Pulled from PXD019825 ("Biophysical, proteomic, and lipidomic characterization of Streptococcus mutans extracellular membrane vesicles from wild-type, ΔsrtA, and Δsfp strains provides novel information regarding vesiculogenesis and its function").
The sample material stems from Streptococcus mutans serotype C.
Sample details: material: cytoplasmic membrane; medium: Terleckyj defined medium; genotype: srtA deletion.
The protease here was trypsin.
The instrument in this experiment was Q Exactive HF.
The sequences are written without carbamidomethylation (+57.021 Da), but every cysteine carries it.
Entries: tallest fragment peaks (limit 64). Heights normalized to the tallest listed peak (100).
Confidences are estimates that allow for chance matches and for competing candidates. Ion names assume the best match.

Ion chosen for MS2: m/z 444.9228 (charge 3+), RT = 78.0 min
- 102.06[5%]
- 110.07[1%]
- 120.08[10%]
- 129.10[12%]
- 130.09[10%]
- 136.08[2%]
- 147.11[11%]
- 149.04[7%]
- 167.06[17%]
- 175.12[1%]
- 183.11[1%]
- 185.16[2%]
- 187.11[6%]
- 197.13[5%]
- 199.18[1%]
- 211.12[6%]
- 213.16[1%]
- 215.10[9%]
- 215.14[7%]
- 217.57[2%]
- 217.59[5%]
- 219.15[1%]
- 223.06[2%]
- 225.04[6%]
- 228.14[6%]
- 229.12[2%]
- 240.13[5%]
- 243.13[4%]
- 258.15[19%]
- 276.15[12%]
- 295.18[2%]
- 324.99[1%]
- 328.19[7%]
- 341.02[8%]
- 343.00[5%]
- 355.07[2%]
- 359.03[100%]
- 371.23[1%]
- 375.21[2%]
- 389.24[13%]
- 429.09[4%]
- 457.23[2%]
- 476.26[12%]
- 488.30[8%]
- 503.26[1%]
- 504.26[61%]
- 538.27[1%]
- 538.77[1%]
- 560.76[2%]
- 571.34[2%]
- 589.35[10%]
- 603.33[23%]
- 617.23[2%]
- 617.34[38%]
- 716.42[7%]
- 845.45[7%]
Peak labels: y1 +K (147.11) | y2 +E (276.15) | y3 +I (389.24) | y4 +V (488.30) | y5 +D (603.33) | y6 +L (716.42) | b2 +AR (228.14) | b3 +F (375.21) | b4 +E (504.26) | b5 +I (617.34) | b7 +LD (845.45) | y1-18 (129.10) | y1-17 (130.09) | y2-18 (258.15) | y3-18 (371.23) | b2-17 (211.12) | a4 (476.26) | a5 (589.35) | internal-VI-28 (185.16) | internal-DV-28 (187.11) | internal-VI (213.16) | internal-DV (215.10) | internal-EI-28 (215.14) | internal-LD (229.12) | internal-EI (243.13) | internal-LDV (328.19) | internal-DVIE (457.23) | immonium E (102.06) | immonium F (120.08)
Peptide candidates:
1. ARFEILDVIEK (prob. 0.99)
Modified residues: none; Theoretical neutral mass: 1331.7449 Da; Precursor error: +1.3 ppm; Share of listed intensity explained: 62%; Bond coverage: 9 of 10; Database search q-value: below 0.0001; Protein match: Polyribonucleotide nucleotidyltransferase (pnp, Q8DWB2); Order not fixed by the main ion series: A1-R2